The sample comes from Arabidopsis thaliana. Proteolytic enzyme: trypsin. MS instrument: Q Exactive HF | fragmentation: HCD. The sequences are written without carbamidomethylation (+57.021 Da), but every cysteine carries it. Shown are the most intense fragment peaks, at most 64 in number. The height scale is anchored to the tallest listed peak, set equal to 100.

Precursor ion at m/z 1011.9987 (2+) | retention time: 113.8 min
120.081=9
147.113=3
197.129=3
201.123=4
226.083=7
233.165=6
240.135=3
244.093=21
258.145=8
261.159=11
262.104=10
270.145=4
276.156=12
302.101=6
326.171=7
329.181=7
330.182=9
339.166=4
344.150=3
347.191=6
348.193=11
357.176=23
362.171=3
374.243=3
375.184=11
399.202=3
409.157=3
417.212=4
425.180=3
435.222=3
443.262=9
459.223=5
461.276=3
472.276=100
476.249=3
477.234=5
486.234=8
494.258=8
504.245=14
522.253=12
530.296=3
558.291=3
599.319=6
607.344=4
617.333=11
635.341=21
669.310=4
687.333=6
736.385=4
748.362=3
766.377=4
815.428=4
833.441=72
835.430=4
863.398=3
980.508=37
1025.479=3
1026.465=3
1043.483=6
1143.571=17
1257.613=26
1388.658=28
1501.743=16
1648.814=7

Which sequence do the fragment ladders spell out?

The precursor is at m/z 1011.9987, its charge is 2+, and its neutral mass is 2021.983 Da.

y series, C-terminal end first, starting from the mass of water plus a proton (19.018):
y1 147.113: +128.095 = K
y2 276.156: +129.043 = E
y4 472.276: +196.120 = perhaps P + V (order unknown)
y6 736.385: +264.109 = perhaps T + Y (order unknown)
y7 833.441: +97.056 = P
y8 980.508: +147.067 = F
y9 1143.571: +163.063 = Y
y10 1257.613: +114.042 = N
y12 1501.743: +244.130 = perhaps F + P, or L/I + M (order unknown)
y13 1648.814: +147.071 = F
Whole peptide (MH+) minus the last y ion: 374.18 = an unread stretch

The b series is read from the N-terminus and starts from a proton (1.007):
b? 262.104: +261.097 = perhaps C(+57.02) + T, or F + N, or M(+15.99) + N (order unknown)
b? 375.184: +113.080 = L/I
b? 522.253: +147.069 = F
b? 635.341: +113.088 = L/I
b? 766.377: +131.036 = M
b? 1043.483: +277.106 = perhaps N + Y (order unknown)
b? 1388.658: +345.175 = an unread stretch

Joining the ladders at b 1388.658 and y 736.385: 101.05 = T
Joining the ladders at b 1388.658 and y 472.276: 163.06 = Y

Putting the steps together: {261.097}LFLMNYFPTY{196.120}EK. This is not a full sequence. Mass does not tell L from I, so L stands for either.

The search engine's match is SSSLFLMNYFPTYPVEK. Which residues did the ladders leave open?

261.097 Da is SSS, whose residues add up to 261.096.
196.120 Da is PV, whose residues add up to 196.121.
Peptide mass: 2021.981 Da (calculated).

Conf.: very high, 99%
Ions assigned:
imm F: 120.081
y1: 147.113
int PV: 197.129
int SL: 201.123
int LF-CO: 233.165
b3-H2O: 244.093
y2-H2O: 258.145
int LF: 261.159
b3: 262.104
y2: 276.156
int PVE: 326.171
int SLF-H2O: 330.182
a4: 347.191
int SLF: 348.193
b4-H2O: 357.176
int PTY: 362.171
int LFL: 374.243
b4: 375.184
int MNY: 409.157
int NYF: 425.180
int SSLF: 435.222
int PTYP: 459.223
int SLFL: 461.276
y4: 472.276
a5: 494.258
b5-H2O: 504.245
b5: 522.253
int PTYPV: 558.291
a6: 607.344
b6-H2O: 617.333
b6: 635.341
int PTYPVE: 687.333
y6: 736.385
b7-H2O: 748.362
b7: 766.377
y7-H2O: 815.428
y7: 833.441
b8-NH3: 863.398
y8: 980.508
b9-H2O: 1025.479
b9-NH3: 1026.465
b9: 1043.483
y9: 1143.571
y10: 1257.613
b12: 1388.658
y12: 1501.743
y13: 1648.814